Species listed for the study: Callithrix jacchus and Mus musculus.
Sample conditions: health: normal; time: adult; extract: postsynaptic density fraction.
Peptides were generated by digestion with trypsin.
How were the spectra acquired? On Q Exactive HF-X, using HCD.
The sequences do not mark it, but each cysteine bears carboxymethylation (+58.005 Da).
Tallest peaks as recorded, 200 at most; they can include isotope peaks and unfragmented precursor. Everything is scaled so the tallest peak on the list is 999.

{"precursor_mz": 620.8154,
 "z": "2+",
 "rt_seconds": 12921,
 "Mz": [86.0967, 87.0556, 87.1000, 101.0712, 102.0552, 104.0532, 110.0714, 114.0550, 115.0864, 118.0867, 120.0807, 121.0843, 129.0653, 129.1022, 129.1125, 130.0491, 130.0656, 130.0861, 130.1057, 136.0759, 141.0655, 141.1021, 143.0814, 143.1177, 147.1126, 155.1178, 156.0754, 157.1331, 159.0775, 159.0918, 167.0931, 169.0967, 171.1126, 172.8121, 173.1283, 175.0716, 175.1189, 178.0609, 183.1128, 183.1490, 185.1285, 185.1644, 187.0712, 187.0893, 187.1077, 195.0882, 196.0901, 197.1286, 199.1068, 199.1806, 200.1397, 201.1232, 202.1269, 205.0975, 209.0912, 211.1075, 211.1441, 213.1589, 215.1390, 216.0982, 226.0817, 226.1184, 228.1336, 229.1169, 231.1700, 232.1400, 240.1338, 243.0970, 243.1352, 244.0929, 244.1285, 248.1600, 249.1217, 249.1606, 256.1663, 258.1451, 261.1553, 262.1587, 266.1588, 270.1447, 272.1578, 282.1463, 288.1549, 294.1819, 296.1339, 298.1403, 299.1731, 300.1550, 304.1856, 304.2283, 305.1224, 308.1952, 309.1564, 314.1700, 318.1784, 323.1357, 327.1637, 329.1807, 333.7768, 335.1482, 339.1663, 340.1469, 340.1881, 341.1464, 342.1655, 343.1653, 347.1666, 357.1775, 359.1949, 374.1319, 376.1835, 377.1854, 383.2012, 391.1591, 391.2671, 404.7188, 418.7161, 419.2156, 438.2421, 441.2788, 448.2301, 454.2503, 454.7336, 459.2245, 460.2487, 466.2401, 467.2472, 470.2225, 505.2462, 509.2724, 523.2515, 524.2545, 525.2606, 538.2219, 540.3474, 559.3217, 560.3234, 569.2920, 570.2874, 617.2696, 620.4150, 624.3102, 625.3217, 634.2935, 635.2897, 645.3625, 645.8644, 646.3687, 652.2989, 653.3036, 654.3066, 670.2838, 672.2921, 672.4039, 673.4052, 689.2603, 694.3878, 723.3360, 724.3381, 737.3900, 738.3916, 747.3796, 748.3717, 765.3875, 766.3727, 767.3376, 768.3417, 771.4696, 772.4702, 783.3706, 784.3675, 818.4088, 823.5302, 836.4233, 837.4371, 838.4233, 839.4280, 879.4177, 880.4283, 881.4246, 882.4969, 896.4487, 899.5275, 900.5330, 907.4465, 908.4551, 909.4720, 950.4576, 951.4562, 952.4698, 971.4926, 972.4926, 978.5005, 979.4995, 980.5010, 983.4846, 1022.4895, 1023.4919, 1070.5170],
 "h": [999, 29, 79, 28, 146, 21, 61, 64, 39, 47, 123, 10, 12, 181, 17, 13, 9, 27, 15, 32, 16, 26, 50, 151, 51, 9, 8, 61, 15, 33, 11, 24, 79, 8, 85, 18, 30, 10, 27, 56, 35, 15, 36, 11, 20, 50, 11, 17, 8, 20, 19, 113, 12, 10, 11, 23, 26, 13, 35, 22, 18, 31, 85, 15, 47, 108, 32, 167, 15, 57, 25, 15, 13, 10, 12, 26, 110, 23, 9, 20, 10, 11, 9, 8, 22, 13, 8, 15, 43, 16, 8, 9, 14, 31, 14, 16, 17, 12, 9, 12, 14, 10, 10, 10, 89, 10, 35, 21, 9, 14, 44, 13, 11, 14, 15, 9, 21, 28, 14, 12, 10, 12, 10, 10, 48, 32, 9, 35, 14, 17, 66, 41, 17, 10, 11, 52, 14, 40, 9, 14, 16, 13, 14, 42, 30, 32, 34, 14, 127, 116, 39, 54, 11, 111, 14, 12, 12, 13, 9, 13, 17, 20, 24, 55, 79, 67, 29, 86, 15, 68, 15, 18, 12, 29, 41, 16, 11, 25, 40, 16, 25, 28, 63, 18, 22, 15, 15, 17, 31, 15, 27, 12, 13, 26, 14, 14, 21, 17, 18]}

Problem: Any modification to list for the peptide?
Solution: Negative.

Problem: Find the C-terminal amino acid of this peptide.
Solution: K, that is, lysine.

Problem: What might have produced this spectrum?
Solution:
#1 GLSSLLCNFTK (confidence 0.99)

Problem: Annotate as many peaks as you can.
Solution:
- imm. L/I, 86.0967
- y1-H2O, 129.1022
- a2, 143.1177
- imm. F, 120.0807
- b2, 171.1126
- imm. L/I isotope, 87.1000
- y6, 783.3706
- y5, 670.2838
- y1, 147.1126
- b3-H2O, 240.1338
- imm. N, 87.0556
- y7, 896.4487
- y1-NH3, 130.0861
- b3, 258.1451
- y7-NH3, 879.4177
- internal LSS-H2O, 270.1447
- y9, 1070.5170
- b4-H2O, 327.1637
- y4, 509.2724
- y6 isotope, 784.3675
- y2, 248.1600
- y8, 983.4846
- imm. F isotope, 121.0843
- internal LSS, 288.1549
Another precursor seems to contribute: GHTGIGELAAALNEFDNK, charge 3, m/z 619.64; its peaks: b2 195.0882, y2 261.1553, b3 296.1339, y3 376.1835, b5 466.2401, y4 523.2515, b8 765.3875, b9 836.4233, y8 950.4576, b11 978.5005